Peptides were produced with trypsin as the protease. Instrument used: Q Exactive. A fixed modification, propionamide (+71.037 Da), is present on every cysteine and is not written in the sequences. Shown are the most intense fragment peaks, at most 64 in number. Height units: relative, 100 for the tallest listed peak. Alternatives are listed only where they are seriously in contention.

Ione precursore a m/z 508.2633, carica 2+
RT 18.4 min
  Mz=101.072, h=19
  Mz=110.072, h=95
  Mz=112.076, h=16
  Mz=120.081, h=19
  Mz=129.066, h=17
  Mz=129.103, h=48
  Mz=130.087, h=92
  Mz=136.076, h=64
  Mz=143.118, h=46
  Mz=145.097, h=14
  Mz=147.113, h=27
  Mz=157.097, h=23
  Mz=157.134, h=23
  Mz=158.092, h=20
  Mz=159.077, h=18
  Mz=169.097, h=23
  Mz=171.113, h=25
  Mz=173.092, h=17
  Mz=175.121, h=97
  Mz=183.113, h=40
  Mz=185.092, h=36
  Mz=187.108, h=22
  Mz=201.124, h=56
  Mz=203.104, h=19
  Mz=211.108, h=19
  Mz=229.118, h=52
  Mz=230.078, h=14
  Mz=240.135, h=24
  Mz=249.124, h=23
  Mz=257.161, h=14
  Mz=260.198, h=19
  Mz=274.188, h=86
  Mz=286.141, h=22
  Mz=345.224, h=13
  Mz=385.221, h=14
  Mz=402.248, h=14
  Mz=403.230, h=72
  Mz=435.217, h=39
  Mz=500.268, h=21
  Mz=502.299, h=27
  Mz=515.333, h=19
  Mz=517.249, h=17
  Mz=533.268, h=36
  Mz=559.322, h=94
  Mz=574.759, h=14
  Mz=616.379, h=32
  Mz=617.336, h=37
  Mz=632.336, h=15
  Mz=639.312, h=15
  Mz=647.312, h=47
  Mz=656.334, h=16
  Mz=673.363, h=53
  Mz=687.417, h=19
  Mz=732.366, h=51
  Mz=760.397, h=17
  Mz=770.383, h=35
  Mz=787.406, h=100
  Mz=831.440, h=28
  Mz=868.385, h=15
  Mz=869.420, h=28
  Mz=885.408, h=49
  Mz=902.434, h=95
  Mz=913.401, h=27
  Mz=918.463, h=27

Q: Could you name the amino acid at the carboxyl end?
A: R, arginine.

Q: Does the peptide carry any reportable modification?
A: No, there is none to report.

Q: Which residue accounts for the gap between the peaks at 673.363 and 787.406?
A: The interval measures 114.043 and matches asparagine (N), residue mass 114.043.

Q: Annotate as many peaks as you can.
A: 787.406: y(7) | 175.121: y(1) | 902.434: y(8) | 559.322: y(5) | 274.188: y(2) | 403.230: y(3) | 201.124: a(2) | 673.363: y(6) | 229.118: b(2) | 885.408: y(8)-NH3 | 129.103: int GV-CO | 770.383: y(7)-NH3 | 502.299: y(4) | 157.097: int GV | 286.141: int GVE | 158.092: y(1)-NH3 | 211.108: b(2)-H2O | 656.334: y(6)-NH3 | 230.078: int DN | 257.161: y(2)-NH3 | 385.221: y(3)-H2O

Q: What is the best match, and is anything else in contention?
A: LDNNGVEVR - 99%

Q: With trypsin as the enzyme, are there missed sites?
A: No missed sites.

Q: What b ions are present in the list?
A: b2.